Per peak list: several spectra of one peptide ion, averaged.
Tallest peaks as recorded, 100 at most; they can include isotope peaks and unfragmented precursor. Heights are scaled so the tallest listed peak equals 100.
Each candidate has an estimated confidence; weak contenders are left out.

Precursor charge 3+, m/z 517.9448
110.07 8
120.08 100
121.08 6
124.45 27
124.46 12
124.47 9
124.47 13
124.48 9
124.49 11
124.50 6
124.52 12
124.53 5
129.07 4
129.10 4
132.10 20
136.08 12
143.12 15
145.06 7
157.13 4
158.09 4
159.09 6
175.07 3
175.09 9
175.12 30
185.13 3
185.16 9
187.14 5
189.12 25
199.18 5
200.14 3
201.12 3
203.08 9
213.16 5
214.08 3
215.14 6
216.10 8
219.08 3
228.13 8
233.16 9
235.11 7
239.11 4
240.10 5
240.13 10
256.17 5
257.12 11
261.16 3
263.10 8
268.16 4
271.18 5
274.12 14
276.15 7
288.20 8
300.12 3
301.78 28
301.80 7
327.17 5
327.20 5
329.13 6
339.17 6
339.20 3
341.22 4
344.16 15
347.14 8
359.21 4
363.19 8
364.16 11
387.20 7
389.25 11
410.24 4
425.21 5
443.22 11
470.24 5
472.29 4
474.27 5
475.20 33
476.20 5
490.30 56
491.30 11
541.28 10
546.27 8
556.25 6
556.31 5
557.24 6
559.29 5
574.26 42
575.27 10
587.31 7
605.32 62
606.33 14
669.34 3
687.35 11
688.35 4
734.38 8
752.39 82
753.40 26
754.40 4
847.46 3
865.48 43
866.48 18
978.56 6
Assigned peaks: 120.08 [Imm-F]; 121.08 [Imm-F 13C]; 158.09 [y1-NH3]; 175.12 [y1]; 185.16 [int. VI-CO]; 187.14 [int. TL-CO]; 200.14 [int. QV-CO]; 213.16 [int. VI]; 215.14 [int. TL]; 216.10 [int. SQ]; 219.08 [b2]; 228.13 [int. QV]; 233.16 [int. IF-CO]; 235.11 [int. FD-CO]; 257.12 [int. QQ]; 261.16 [int. IF]; 263.10 [int. FD]; 271.18 [y2-NH3]; 288.20 [y2]; 329.13 [b3-H2O]; 341.22 [int. QVI]; 344.16 [int. SQQ]; 347.14 [b3]; 389.25 [y3]; 443.22 [int. SQQV]; 472.29 [y4-H2O]; 474.27 [y12+++]; 475.20 [b4]; 476.20 [b4 13C]; 490.30 [y4]; 491.30 [y4 13C]; 546.27 [a5]; 556.25 [b5-H2O]; 557.24 [b5-NH3]; 574.26 [b5]; 575.27 [b5 13C]; 587.31 [y5-H2O]; 605.32 [y5]; 606.33 [y5 13C]; 669.34 [b6-H2O]; 687.35 [b6]; 688.35 [b6 13C]; 734.38 [y6-H2O]; 752.39 [y6]; 753.40 [y6 13C]; 754.40 [y6 13C2]; 847.46 [y7-H2O]; 865.48 [y7]; 866.48 [y7 13C]; 978.56 [y8]
Match: MSQQVIIFDTTLR
Reliability: 0.99
Monoisotopic mass: 1550.8127 Da; Share of listed intensity explained: 65%; Bond coverage: 12 of 12

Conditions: The biological material was derived from Escherichia coli. The spectra were recorded with HCD fragmentation.